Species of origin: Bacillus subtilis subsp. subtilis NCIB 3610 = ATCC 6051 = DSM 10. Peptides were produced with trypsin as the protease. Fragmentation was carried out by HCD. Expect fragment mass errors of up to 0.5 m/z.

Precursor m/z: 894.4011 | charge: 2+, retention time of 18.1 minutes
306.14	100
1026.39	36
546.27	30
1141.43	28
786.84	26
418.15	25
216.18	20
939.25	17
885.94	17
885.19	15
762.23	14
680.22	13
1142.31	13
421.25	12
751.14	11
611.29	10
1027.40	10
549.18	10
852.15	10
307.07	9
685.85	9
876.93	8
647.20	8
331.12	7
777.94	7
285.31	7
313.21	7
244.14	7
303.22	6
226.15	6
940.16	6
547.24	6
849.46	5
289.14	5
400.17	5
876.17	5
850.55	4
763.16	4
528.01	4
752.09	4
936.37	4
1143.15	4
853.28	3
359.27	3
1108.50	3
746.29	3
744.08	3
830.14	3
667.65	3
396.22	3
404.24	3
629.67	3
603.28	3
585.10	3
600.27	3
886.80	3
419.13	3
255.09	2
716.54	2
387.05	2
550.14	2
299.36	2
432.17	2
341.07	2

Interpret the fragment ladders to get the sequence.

With a charge of 2+, the precursor at m/z 894.4011 amounts to 1786.788 Da as a neutral molecule.

y-ion series, C-terminus onward, starting at 19.018 (water plus a proton):
y2 306.14: +287.12 = a gap that may be M + R, or T + W (this step gives no order)
y3 421.25: +115.11 = D
y4 549.18: +127.93 = K/Q
y5 680.22: +131.04 = M
y6 751.14: +70.92 = A
y7 852.15: +101.01 = T
y8 939.25: +87.10 = S
y9 1026.39: +87.14 = S
y10 1141.43: +115.04 = D
Remaining mass between the last y ion and MH+: 646.36 = an unassigned stretch

b series | from N-terminus | start H+ (1.007):
b2 216.18: +215.17 = a gap that may be K/Q + S, or N + T (this step gives no order)
b3 303.22: +87.04 = S
b4 418.15: +114.93 = D
b5 546.27: +128.12 = K/Q
b6 647.20: +100.93 = T
b7 762.23: +115.03 = D
b8 849.46: +87.23 = S
b9 936.37: +86.91 = S
b11 1108.50: +172.13 = a gap that may be A + T, or D + G (this step gives no order)

The steps fix <215.17>SD(K/Q)TDSSTAM(K/Q)D<287.12>, where a mass stands for residues that they leave open.

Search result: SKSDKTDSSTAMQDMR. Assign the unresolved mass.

215.17: SK, 215.127 by calculation
287.12: MR, 287.142 by calculation
Peptide mass: 1786.783 Da (calculated).

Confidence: almost certain
Assignments:
306.14  y2
421.25  y3
549.18  y4
680.22  y5
751.14  y6
852.15  y7
939.25  y8
1026.39  y9
1141.43  y10
685.85  y12++
786.84  y14++
216.18  b2
303.22  b3
418.15  b4
546.27  b5
647.20  b6
762.23  b7
849.46  b8
936.37  b9
1108.50  b11
289.14  y2-NH3
400.17  b4-H2O
885.19  p-H2O++
419.13  b4 iso1
547.24  b5 iso1
550.14  y4 iso1
752.09  y6 iso1
763.16  b7 iso1
853.28  y7 iso1
940.16  y8 iso1
1027.40  y9 iso1
1142.31  y10 iso1